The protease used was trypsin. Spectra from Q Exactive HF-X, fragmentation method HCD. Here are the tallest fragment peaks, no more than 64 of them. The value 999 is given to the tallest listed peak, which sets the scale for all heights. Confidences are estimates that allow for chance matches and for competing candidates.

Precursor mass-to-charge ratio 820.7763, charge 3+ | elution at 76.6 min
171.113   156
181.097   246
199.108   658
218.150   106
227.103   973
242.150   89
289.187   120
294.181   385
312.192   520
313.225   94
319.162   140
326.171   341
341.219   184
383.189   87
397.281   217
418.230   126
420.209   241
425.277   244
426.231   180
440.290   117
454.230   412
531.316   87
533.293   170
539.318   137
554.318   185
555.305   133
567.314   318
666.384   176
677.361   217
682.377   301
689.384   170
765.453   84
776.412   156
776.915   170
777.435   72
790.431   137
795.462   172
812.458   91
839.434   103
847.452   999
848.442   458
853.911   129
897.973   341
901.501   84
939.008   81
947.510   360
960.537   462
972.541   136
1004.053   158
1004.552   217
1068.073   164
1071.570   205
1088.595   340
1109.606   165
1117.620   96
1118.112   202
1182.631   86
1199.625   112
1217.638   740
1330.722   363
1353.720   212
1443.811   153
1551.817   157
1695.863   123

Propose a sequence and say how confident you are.
PEVGAIVVGSPTPFHAEQIIEAAK
How sure: 99%

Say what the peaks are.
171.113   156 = ?
181.097   246 = ?
199.108   658 = a2+
218.150   106 = y2+
227.103   973 = b2+
242.150   89 = int(QI)
289.187   120 = y3+
294.181   385 = ?
312.192   520 = ?
313.225   94 = ?
319.162   140 = ?
326.171   341 = b3+
341.219   184 = int(VGAI)
383.189   87 = b4+
397.281   217 = ?
418.230   126 = y4+
420.209   241 = ?
425.277   244 = ?
426.231   180 = ?
440.290   117 = ?
454.230   412 = b5+
531.316   87 = y5+
533.293   170 = ?
539.318   137 = a6+
554.318   185 = ?
555.305   133 = y10++
567.314   318 = b6+
666.384   176 = b7+
677.361   217 = y12++
682.377   301 = ?
689.384   170 = ?
765.453   84 = b8+
776.412   156 = y14++
776.915   170 = y14++ iso1
777.435   72 = ?
790.431   137 = ?
795.462   172 = ?
812.458   91 = ?
839.434   103 = y16-H2O++
847.452   999 = ?
848.442   458 = y16++
853.911   129 = ?
897.973   341 = y17++
901.501   84 = y8+
939.008   81 = ?
947.510   360 = y18++
960.537   462 = ?
972.541   136 = y9+
1004.053   158 = y19++
1004.552   217 = y19++ iso1
1068.073   164 = y21++
1071.570   205 = ?
1088.595   340 = ?
1109.606   165 = y10+
1117.620   96 = y22++
1118.112   202 = ?
1182.631   86 = ?
1199.625   112 = ?
1217.638   740 = ?
1330.722   363 = ?
1353.720   212 = y12+
1443.811   153 = ?
1551.817   157 = y14+
1695.863   123 = y16+

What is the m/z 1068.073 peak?
At m/z 1068.073: y21++, corresponding to the last 21 residues (GAIVVGSPTPFHAEQIIEAAK), charge 2+.

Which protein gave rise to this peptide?
Inositol 2-dehydrogenase (Esi_0249_0030, D7FTB5), residues 113 to 136.

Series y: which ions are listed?
y2, y3, y4, y5, y8, y9, y10, y12, y14, y16, y17, y18, y19, y21 and y22.